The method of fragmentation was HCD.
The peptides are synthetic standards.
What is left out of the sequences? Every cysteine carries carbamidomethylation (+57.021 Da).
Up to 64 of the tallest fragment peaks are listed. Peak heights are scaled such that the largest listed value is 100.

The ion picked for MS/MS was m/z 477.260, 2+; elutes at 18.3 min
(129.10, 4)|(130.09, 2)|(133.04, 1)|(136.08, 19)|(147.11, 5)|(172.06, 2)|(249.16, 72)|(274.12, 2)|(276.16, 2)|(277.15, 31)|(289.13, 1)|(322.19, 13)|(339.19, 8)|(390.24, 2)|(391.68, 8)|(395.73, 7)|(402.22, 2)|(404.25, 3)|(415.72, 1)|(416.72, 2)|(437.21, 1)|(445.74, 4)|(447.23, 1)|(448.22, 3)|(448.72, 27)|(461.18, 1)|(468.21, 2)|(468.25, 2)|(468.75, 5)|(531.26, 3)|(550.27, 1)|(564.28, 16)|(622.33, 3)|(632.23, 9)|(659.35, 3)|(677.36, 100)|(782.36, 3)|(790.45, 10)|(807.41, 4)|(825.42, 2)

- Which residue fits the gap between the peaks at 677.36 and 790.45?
  That is a gap of 113.09, so it matches leucine or isoleucine (L/I) (residue mass 113.08).

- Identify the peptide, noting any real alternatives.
  YILCKEK
Confidence in the match: 99%

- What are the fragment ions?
  y1	147.11
y2	276.16
y3	404.25
y4	564.28
y5	677.36
y5++	339.19
y6	790.45
y6++	395.73
b2	277.15
b3	390.24
b4	550.27
b6	807.41
y1-H2O	129.10
y1-NH3	130.09
y5-H2O	659.35
a2	249.16
precursor-H2O++	468.25
precursor-NH3++	468.75
int(LC)	274.12
int(CK)	289.13
int(LCK)	402.22
int(LCKE)	531.26
C(cam) immonium	133.04
Y immonium	136.08

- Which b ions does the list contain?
  b2, b3, b4 and b6.

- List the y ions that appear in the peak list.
  y1, y2, y3, y4, y5 and y6.